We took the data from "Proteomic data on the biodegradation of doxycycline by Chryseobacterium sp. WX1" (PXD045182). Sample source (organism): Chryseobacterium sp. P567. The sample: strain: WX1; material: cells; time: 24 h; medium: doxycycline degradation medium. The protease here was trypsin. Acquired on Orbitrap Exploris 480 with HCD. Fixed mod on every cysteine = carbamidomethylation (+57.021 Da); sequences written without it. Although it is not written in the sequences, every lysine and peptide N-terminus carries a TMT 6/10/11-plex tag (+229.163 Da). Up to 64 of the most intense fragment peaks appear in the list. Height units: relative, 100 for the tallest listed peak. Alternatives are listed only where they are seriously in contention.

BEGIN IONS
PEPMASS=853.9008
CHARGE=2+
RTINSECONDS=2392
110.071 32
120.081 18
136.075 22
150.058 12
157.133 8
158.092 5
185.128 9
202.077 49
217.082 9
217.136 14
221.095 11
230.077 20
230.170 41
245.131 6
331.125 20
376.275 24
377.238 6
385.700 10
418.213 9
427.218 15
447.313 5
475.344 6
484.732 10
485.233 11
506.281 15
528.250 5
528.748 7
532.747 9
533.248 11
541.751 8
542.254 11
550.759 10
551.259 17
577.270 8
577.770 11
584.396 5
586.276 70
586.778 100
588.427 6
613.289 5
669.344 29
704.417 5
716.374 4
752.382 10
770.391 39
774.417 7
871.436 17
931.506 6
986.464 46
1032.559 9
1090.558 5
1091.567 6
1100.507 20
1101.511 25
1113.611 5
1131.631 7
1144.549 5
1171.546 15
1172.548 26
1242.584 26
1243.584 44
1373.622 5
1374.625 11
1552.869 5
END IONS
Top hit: FEYTTDNAAMIAM
Confidence in the match: high
Modified residues: only the fixed ones
Theoretical neutral mass: 1705.7894 Da
Share of listed intensity explained: 36%
Bonds covered: 12 of 12
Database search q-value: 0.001
Cleavage: one end was not made by the enzyme
Order not fixed by the main ion series: none
Matched peaks:
120.081: imm. F
136.075: imm. Y
150.058: y1
221.095: y2
230.170: intact tag
331.125: internal TDN
377.238: b1
506.281: b2
669.344: b3
752.382: b4-H2O
770.391: b4
871.436: b5
986.464: b6
1100.507: b7
1101.511: b7 isotope
1171.546: b8
1242.584: b9
1373.622: b10